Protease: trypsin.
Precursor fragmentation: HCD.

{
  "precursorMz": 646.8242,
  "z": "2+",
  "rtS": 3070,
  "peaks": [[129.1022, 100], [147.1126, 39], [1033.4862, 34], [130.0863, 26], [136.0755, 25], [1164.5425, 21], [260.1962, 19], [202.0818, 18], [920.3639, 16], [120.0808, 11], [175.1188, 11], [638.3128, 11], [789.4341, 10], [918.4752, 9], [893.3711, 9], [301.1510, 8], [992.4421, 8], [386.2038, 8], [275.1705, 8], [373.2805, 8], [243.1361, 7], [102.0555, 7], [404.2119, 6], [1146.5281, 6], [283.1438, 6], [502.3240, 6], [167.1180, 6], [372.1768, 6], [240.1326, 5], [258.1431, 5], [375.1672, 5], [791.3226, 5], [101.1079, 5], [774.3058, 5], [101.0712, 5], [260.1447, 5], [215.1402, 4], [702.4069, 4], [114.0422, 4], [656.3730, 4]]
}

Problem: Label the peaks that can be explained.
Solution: a1 101.1079; Imm-E 102.0555; y1-H2O 129.1022; y1-NH3 130.0863; y1 147.1126; b2 260.1447; y2 260.1962; int. EEL 372.1768; y3 373.2805; b3 375.1672; y4 502.3240; precursor-NH3++ 638.3128; y6 702.4069; y7 789.4341; b7 791.3226; y8 918.4752; b8 920.3639; b10 1146.5281; y10 1164.5425

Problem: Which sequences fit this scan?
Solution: KMDESAEELLK - almost certain

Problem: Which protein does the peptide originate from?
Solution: ATP synthase subunit alpha, chloroplastic (atpA, A0A891ZMQ0, Phaeocystis globosa), residues 481 to 491.

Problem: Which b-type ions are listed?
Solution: b2, b3, b7, b8 and b10.